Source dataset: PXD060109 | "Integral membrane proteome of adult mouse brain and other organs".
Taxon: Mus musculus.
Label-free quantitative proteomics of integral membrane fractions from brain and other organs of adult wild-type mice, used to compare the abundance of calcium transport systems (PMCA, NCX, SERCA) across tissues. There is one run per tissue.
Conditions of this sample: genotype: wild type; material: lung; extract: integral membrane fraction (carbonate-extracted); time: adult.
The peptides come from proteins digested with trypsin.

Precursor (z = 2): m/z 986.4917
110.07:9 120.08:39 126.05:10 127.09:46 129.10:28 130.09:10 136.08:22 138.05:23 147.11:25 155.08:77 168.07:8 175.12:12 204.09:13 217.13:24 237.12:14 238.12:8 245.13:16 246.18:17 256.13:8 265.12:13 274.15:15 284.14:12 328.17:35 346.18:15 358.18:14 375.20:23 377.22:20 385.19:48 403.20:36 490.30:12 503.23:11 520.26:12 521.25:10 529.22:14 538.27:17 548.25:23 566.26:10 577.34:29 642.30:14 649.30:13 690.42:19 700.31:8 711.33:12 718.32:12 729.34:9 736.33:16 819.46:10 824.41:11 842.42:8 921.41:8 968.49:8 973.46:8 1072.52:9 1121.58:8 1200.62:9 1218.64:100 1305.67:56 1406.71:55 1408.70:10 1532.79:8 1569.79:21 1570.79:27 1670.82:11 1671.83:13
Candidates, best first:
1) GPFTYTSPSNTELSLMVK	0.99
Precursor mass error: +1.5 ppm | Backbone bonds with an ion: 14 of 17 | Protein match: Adhesion G protein-coupled receptor E5 (Adgre5, Q9Z0M6) | Protein positions: 346-363 | Species: Mus musculus | Precursor neutral mass: 1970.969 Da
Assigned peaks:
120.08  imm. F
127.09  a2+
129.10  y1-H2O+
130.09  y1-NH3+
136.08  imm. Y
147.11  y1+
155.08  b2+
217.13  int PF-CO
237.12  int TY-CO
245.13  int PF
246.18  y2+
265.12  int TY
274.15  a3+
284.14  b3-H2O+
328.17  int PFT-H2O
346.18  int PFT
375.20  a4+
377.22  y3+
385.19  b4-H2O+
403.20  b4+
490.30  y4+
529.22  int PSNTE
548.25  b5-H2O+
566.26  b5+
577.34  y5+
642.30  int PSNTEL
649.30  b6-H2O+
690.42  y6+
736.33  b7-H2O+
819.46  y7+
1121.58  y10+
1200.62  y11-H2O+
1218.64  y11+
1305.67  y12+
1406.71  y13+
1569.79  y14+
1570.79  y14+ 13C
1670.82  y15+
1671.83  y15+ 13C